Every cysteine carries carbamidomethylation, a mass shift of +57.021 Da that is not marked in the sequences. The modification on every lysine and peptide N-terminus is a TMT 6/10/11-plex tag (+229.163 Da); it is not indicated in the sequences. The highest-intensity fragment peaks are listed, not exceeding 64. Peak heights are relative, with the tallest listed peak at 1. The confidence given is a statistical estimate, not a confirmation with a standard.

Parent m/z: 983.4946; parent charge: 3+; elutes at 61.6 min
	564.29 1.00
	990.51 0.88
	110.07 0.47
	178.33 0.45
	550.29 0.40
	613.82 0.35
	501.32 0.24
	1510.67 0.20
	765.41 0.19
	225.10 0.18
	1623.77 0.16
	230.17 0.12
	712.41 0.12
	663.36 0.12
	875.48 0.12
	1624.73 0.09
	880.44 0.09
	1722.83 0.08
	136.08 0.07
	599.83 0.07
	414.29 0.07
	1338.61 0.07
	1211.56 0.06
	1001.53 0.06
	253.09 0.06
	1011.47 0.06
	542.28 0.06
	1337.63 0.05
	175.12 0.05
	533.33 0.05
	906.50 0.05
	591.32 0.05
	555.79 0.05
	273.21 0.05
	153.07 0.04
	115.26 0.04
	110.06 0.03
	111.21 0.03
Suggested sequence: ALSPNYDHVVLGGGQEAMDVTTTSTR
How sure: high
Mods: only the fixed ones; Precursor mass error: +2.4 ppm; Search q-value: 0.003; From protein: Eukaryotic translation initiation factor 3 subunit I (EIF3I, Q13347); Measured neutral mass: 2947.462 Da
Peak assignments:
m/z 564.29: b(8)^2
m/z 990.51: b(7)
m/z 110.07: imm(H)
m/z 613.82: b(9)^2
m/z 501.32: b(3)
m/z 1510.67: y(15)
m/z 765.41: y(7)
m/z 225.10: internal-DH-CO
m/z 1623.77: y(16)
m/z 230.17: intact tag
m/z 712.41: b(5)
m/z 663.36: b(10)^2
m/z 875.48: b(6)
m/z 880.44: y(8)
m/z 1722.83: y(17)
m/z 136.08: imm(Y)
m/z 414.29: b(2)
m/z 1211.56: y(11)
m/z 253.09: internal-DH
m/z 1011.47: y(9)
m/z 175.12: y(1)
m/z 273.21: a(1)

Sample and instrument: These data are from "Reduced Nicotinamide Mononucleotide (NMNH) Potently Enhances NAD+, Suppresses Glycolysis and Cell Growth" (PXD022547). Species: Homo sapiens. Recorded for this sample: material: cultured cells. Protein digestion was performed with trypsin. The instrument was Orbitrap Fusion Lumos, and the fragmentation method was HCD.